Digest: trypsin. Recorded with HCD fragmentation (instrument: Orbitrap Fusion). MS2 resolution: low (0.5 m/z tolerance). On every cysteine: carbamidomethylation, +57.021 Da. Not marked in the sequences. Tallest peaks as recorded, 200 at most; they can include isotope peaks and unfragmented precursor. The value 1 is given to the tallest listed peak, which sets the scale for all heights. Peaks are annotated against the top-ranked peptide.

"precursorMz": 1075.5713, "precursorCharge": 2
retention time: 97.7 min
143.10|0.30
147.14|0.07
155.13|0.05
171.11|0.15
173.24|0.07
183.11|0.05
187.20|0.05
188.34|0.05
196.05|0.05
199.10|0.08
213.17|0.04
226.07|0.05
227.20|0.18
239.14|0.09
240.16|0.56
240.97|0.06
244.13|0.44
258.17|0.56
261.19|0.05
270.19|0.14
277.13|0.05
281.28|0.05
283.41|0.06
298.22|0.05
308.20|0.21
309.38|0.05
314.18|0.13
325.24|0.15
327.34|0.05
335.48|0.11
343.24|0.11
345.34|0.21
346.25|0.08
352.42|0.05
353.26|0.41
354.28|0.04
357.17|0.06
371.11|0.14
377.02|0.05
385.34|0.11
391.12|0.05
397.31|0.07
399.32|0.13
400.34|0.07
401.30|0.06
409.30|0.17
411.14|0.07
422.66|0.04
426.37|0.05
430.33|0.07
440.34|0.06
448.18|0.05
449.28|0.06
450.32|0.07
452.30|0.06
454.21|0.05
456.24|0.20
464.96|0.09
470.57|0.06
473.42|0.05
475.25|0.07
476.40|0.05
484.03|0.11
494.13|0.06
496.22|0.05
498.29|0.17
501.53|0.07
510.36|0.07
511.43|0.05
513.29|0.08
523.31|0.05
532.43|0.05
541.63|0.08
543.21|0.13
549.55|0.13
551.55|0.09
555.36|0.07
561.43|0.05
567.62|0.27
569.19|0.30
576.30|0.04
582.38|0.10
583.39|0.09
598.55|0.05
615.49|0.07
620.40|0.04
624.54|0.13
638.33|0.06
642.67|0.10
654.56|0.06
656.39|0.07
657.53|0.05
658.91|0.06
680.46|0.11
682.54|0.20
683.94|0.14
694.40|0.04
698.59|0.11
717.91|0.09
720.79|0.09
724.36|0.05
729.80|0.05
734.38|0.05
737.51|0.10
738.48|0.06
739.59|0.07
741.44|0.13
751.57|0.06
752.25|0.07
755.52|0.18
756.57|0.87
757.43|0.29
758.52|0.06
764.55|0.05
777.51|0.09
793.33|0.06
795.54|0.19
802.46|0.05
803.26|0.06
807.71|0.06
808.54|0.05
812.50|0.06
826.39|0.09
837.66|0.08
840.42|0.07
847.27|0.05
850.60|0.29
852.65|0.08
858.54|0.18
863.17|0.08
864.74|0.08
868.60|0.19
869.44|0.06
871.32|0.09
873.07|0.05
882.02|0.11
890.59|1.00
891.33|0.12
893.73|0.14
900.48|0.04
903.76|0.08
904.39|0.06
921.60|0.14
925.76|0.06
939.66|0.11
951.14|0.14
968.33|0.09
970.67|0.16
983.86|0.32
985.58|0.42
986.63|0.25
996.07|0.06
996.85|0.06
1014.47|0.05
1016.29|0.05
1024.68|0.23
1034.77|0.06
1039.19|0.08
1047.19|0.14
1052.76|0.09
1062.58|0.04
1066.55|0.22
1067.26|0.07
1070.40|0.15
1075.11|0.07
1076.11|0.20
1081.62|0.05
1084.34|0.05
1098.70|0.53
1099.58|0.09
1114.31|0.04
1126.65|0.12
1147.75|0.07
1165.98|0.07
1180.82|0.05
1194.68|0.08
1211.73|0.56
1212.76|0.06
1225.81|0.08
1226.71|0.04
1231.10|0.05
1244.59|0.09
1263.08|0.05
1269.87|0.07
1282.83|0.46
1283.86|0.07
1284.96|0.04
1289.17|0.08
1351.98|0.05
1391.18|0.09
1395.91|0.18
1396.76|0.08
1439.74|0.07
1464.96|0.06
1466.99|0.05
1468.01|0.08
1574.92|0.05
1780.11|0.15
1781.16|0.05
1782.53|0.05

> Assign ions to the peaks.
- y1 +K, 147.14
- y2 +P, 244.13
- y3 +T, 345.34
- y7, 756.57
- y9 +ND, 985.58
- y10 +L, 1098.70
- y11 +L, 1211.73
- y12 +A, 1282.83
- y13 +L, 1395.91
- y13(2+), 698.59
- y14 +A, 1466.99
- y15(2+) +S, 777.51
- y17 +PE, 1780.11
- y17(2+), 890.59
- y20(2+) +ISL, 1047.19
- b2 +GI, 171.11
- b3 +S, 258.17
- b8, 755.52
- b9 +L, 868.60
- b10 +A, 939.66
- b11 +L, 1052.76
- y3-H2O, 327.34
- y10-NH3, 1081.62
- y11-NH3, 1194.68
- b3-H2O, 240.16
- b4-H2O, 353.26
- b5-H2O, 450.32
- b8-H2O, 737.51
- b9-H2O, 850.60
- b10-H2O, 921.60
- b11-H2O, 1034.77
- b12-H2O, 1147.75
- a5, 440.34
- a7, 656.39
- a11, 1024.68
- prec-H2O(2+), 1066.55
- b4-H2O isotope, 354.28
- y7 isotope, 757.43
- b9 isotope, 869.44
- y9 isotope, 986.63
- y10 isotope, 1099.58
- y11 isotope, 1212.76
- y12 isotope, 1283.86
- y13 isotope, 1396.76
- y17 isotope, 1781.16

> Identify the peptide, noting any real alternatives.
GISLPESALALLNDPANETPK - confident

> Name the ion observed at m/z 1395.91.
The signal at m/z 1395.91 corresponds to y13, namely the last 13 residues (LALLNDPANETPK), charge 1+.

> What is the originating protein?
Glycerate kinase (KEC54_15440, A0AAX3WA75), residues 234 to 254 (shared; other genes: 2).

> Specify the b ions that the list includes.
b2, b3, b8, b9, b10 and b11.

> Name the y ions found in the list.
y1, y2, y3, y7, y9, y10, y11, y12, y13, y14, y15, y17 and y20.